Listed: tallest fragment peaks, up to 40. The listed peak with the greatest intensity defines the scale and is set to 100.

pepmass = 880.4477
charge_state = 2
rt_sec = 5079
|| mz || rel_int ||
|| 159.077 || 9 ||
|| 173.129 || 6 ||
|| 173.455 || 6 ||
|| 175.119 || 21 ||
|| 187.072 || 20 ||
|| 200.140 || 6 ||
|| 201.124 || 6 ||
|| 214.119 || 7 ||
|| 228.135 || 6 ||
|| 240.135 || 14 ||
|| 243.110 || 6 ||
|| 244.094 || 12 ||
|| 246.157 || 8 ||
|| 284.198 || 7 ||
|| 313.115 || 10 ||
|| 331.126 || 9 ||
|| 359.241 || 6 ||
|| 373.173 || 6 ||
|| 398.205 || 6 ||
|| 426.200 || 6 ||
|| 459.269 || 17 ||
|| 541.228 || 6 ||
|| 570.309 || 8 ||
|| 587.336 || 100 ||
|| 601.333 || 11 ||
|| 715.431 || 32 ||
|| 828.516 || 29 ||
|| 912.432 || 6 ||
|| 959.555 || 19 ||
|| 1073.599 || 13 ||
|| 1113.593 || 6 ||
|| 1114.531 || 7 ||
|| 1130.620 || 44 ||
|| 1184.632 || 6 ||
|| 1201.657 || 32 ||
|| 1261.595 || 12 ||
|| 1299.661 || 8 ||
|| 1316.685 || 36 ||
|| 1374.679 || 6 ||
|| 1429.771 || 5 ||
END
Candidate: GEGSLDAGNMLKPMLAR
Confidence: 0.99
Runners-up: n/a
Mods: none
Monoisotopic mass: 1758.8757 Da
Precursor mass error: +2.9 ppm
Explained intensity: 83%
Bonds covered: 14 of 16
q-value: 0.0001
From protein: Chaperone protein ClpB (clpB, Q8RHQ8)
Protein positions: 287-303
Protein's organism: Fusobacterium nucleatum
Identified fragments: y1 (175.12), y2 (246.16), y3 (359.24), y5 (587.34), y6 (715.43), y7 (828.52), y8 (959.56), y9 (1073.60), y10 (1130.62), y11 (1201.66), y11^2+ (601.33), y12 (1316.69), y13 (1429.77), b2 (187.07), b3 (244.09), b4 (331.13), y5-17 (570.31), y10-17 (1113.59), y11-17 (1184.63), y12-17 (1299.66), b4-18 (313.12), b5-18 (426.20), b6-18 (541.23), a2 (159.08), int. SL-28 (173.13), int. SL (201.12), int. AGN (243.11), int. GSLD (373.17)

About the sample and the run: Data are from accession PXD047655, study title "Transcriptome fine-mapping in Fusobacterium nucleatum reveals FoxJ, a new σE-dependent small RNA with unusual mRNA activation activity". The sample was sourced from Fusobacterium nucleatum subsp. nucleatum ATCC 23726. Experimental condition: strain: ATCC 23726; material: cells; genome: NZ_CP028109.1. Enzyme: trypsin. These are HCD spectra acquired on Orbitrap Fusion.